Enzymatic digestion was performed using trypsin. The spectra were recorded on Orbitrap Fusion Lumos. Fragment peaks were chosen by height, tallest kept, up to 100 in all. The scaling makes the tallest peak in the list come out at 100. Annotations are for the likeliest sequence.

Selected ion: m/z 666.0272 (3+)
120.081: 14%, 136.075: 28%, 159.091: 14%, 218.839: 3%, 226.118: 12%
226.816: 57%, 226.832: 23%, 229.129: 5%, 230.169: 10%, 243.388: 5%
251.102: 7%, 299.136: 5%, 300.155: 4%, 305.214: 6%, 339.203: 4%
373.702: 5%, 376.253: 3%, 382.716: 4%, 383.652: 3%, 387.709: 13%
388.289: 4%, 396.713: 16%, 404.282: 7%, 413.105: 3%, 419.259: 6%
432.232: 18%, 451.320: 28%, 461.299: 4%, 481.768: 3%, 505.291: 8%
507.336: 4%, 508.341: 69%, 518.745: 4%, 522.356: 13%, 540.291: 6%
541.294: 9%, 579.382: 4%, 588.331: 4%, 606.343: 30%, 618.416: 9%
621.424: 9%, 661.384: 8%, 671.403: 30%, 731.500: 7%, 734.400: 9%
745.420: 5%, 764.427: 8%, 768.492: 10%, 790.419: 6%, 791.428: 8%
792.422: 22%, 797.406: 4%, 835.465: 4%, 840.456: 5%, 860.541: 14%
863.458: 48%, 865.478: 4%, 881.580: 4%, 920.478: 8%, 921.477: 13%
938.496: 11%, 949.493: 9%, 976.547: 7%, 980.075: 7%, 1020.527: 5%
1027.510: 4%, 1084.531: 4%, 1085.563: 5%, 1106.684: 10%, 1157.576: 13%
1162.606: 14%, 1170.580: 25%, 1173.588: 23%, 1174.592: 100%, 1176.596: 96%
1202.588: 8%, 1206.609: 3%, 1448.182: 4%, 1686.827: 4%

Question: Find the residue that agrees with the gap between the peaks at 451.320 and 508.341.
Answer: gap=57.021; residue=glycine (G); residue mass=57.021

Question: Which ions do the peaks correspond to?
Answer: {"y1": 451.320, "y2": 508.341, "y3": 671.403, "y5": 949.493, "y6": 1020.527, "b1": 376.253, "b2": 505.291, "b3": 606.343, "b4": 792.422, "b5": 863.458, "b6": 976.547, "b8": 1162.606, "b3-H2O": 588.331, "a4": 764.427, "a5": 835.465, "int. LAD": 300.155, "immonium Y": 136.075, "immonium W": 159.091, "tag ion": 305.214}

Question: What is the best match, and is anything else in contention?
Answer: (+304.21)-AETWALADYYGK(+304.21) (99%)

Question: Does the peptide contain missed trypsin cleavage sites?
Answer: Missed sites: 0.